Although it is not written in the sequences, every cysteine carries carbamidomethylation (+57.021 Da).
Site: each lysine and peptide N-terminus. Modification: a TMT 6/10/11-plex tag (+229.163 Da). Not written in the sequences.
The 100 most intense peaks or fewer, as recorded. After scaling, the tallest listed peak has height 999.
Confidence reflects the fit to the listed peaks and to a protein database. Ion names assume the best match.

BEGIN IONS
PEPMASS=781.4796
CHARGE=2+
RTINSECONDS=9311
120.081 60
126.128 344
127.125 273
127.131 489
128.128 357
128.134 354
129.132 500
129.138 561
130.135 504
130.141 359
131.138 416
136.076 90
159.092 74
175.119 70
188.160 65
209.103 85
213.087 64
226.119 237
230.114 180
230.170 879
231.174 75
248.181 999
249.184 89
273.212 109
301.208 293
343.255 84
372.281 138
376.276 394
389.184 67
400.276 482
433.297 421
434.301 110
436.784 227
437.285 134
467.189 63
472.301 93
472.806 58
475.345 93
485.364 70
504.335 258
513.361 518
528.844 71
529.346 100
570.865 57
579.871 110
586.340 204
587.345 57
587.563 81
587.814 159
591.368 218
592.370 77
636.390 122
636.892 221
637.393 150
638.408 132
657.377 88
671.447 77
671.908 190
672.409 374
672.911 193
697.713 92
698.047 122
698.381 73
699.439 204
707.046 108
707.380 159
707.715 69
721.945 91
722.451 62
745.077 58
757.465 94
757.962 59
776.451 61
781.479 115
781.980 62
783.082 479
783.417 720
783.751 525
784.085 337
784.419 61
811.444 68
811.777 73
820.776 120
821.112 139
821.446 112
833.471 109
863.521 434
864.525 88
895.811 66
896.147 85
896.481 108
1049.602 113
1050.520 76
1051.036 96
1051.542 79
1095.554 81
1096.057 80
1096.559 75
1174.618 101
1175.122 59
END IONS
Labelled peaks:
ion	m/z
y1 +K	376.276
y2 +V	475.345
y3 +Y	638.408
y5 +PQ	863.521
y6 +W	1049.602
b1 +A	301.208
b2 +V	400.276
b3 +I	513.361
b4 +W	699.439
a1	273.212
a2	372.281
a3	485.364
a4	671.447
precursor++	781.479
int PQY	389.184
immonium Y	136.076
immonium W	159.092
intact tag	230.170
tag reporter	126.128
tag reporter	127.125
tag reporter	127.131
tag reporter	128.128
tag reporter	128.134
tag reporter	129.132
tag reporter	129.138
tag reporter	130.135
tag reporter	130.141
tag reporter	131.138
intact tag 13C	231.174
precursor++ 13C	781.980
y5 13C	864.525
Call: AVIWPQYVK (99%)
PTMs: only the fixed ones | Elemental formula: C71[13C]8H122N14[15N]2O16 | Calculated monoisotopic mass: 1560.9434 Da | Mass error: +0.8 ppm | Intensity explained: 45% | Backbone bonds with an ion: 7 of 8 | Source protein: Growth hormone-inducible transmembrane protein (GHITM, Q9H3K2) | Protein's organism: Homo sapiens | Order not fixed by the main ion series: P5-Q6

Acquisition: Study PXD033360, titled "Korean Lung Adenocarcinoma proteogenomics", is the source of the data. The biological material was derived from Homo sapiens. Sample details: material: lung tissue; clinical group: never-smoker lung adenocarcinoma without EGFR or ALK alteration; extract: tryptic peptides, high-pH reversed-phase fraction, global proteome; fraction: 4. Proteolytic enzyme: trypsin. Spectra from Q Exactive, fragmentation method HCD.